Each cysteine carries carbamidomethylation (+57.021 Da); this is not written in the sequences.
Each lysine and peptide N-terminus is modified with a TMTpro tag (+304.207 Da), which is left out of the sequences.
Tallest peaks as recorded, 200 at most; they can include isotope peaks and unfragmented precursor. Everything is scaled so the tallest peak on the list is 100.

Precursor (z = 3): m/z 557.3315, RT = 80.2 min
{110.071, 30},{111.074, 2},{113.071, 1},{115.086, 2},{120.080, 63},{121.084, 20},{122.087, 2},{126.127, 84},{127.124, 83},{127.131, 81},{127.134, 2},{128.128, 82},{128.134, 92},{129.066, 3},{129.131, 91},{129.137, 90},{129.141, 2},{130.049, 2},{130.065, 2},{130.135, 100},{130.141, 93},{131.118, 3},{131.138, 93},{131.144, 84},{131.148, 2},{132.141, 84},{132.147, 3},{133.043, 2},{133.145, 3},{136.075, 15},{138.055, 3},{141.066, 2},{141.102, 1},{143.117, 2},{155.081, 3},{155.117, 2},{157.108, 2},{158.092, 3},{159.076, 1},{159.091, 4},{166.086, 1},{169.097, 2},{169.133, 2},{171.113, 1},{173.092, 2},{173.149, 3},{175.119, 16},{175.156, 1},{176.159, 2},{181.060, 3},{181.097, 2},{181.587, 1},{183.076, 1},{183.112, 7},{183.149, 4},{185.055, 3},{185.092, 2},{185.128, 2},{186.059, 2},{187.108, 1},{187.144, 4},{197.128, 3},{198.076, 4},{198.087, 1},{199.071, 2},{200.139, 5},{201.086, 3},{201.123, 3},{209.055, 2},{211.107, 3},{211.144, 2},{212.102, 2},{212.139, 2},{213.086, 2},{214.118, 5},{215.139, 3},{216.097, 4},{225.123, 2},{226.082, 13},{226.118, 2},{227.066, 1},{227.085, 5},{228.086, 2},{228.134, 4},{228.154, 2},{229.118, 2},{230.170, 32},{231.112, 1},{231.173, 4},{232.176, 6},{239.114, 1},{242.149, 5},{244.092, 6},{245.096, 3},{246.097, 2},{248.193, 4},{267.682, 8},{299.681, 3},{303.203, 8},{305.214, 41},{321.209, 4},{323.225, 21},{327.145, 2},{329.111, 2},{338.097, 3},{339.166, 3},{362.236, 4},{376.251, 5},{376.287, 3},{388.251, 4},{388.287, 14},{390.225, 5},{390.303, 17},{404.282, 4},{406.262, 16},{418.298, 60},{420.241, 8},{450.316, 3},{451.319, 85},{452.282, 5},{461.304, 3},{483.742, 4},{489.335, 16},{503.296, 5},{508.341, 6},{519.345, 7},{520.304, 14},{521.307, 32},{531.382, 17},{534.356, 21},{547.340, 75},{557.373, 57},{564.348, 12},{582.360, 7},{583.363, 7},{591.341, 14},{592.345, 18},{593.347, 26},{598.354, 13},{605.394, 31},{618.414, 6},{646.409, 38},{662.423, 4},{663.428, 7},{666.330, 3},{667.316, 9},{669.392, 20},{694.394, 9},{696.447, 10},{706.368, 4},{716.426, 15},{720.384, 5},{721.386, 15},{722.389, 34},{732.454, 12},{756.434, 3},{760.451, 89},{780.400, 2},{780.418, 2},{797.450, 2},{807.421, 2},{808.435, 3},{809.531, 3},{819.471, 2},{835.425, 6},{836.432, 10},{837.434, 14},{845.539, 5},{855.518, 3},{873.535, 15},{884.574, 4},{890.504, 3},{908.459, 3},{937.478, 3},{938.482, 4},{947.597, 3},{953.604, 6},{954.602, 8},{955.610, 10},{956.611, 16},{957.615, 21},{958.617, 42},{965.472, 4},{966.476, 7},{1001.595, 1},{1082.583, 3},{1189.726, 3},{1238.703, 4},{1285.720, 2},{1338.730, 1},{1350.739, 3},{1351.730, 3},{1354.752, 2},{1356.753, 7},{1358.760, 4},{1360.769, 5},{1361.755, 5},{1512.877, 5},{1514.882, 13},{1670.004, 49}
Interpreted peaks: y1 +K (451.319); y2 +M[Oxidation] (598.354); y2^2 (299.681); y3 +A (669.392); y4 +Q (797.450); b1 +L (418.298); b2 +E (547.340); b3 +V (646.409); b4 +N (760.451); b5 +L (873.535); b6 +Q (1001.595); y2-64 (534.356); y2-64^2 (267.682); y3-64 (605.394); y4-17 (780.418); b5-18 (855.518); a1 (390.303); a2 (519.345); a3 (618.414); a4 (732.454); a5 (845.539); intact tag (305.214); reporter ion (126.127); reporter ion (127.124); reporter ion (127.131); reporter ion (127.134); reporter ion (128.128); reporter ion (128.134); reporter ion (129.131); reporter ion (129.137); reporter ion (129.141); reporter ion (130.135); reporter ion (130.141); reporter ion (131.138); reporter ion (131.144); reporter ion (131.148); reporter ion (132.141); reporter ion (132.147); reporter ion (133.145)
Likeliest peptide: LEVNLQAM[Oxidation]K
Posterior probability: 0.99
Mods: oxidation on M8
Molecular formula: C61[13C]14H130N14[15N]4O21S
Theoretical neutral mass: 1668.9730 Da
Error: -0.2 ppm
Backbone bonds with an ion: 8 of 8
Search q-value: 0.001
From protein: Myosin-9 (Myh9, Q8VDD5)
Protein positions: 1558-1566
Measured neutral mass: 1668.973 Da
Residues the ladder does not order: none

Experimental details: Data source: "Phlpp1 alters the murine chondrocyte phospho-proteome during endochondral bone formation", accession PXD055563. Material from Mus musculus was analysed. Conditions of this sample: material: chondrocytes; extract: total protein (unenriched); fraction: 01. The peptides come from proteins digested with trypsin. Instrument = Orbitrap Fusion Lumos.